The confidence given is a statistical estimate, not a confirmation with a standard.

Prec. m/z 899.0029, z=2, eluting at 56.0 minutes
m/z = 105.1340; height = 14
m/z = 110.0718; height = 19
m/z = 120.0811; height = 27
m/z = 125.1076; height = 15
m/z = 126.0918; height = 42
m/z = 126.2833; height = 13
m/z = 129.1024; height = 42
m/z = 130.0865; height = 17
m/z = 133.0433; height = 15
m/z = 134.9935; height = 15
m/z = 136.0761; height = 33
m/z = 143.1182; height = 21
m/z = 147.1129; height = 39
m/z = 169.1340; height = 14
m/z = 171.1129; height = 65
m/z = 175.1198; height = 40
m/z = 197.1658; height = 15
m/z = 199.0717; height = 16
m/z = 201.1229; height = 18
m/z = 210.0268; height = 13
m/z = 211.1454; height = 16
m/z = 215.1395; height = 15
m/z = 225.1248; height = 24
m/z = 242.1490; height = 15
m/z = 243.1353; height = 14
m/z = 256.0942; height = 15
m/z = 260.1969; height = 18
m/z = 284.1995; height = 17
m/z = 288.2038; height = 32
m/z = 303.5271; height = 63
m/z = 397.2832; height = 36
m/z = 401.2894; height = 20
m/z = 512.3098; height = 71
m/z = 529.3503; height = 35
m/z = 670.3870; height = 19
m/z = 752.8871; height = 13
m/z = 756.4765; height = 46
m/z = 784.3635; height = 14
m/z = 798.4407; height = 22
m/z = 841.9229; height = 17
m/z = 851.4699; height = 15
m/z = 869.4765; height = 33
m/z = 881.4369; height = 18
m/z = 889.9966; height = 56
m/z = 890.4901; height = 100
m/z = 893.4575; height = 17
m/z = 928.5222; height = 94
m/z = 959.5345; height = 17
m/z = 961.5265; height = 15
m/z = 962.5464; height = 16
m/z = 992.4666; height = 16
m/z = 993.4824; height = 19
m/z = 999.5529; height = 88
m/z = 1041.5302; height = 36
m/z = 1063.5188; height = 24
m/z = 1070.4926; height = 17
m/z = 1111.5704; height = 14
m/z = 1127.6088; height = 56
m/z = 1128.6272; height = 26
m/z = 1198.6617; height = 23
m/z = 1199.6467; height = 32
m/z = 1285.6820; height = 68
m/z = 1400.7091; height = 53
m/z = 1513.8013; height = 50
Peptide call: KLLDQ(deam)AQAGDNIGALLR
Probability correct: 0.90
Modified residues: deamidation on Q5 | Molecular formula: C77H133N23O26 | Mass error: +6.7 ppm | Cleavages seen: 9 of 16 | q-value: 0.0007 | Protein match: Elongation factor Tu (tuf, A0A3D9HUE5) | Position in protein: 267-283 | Neutral mass: 1795.991 Da | Order not shown by the fragments: K1-Q5, G9-D10, N11-I12, G13-A14
Marked peaks:
m/z 175.1198: y1
m/z 288.2038: y2
m/z 401.2894: y3
m/z 529.3503: y5
m/z 756.4765: y7
m/z 928.5222: y9
m/z 999.5529: y10
m/z 1127.6088: y11
m/z 1198.6617: y12
m/z 670.3870: b6
m/z 798.4407: b7
m/z 869.4765: b8
m/z 1041.5302: b10
m/z 851.4699: b8-H2O
m/z 889.9966: precursor-H2O++
m/z 890.4901: precursor-NH3++
m/z 143.1182: int(IG-CO)
m/z 171.1129: int(IG)
m/z 242.1490: int(IGA)

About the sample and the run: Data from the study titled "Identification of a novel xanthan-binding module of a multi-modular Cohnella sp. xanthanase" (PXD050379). Sample: Cohnella sp. The sample: strain: 56 VKM B-36720; genome: JAZDQE000000000; material: culture supernatant (secretome); extract: in-gel tryptic digest. Protein cleavage by trypsin. Spectra were recorded on Q Exactive HF using HCD fragmentation.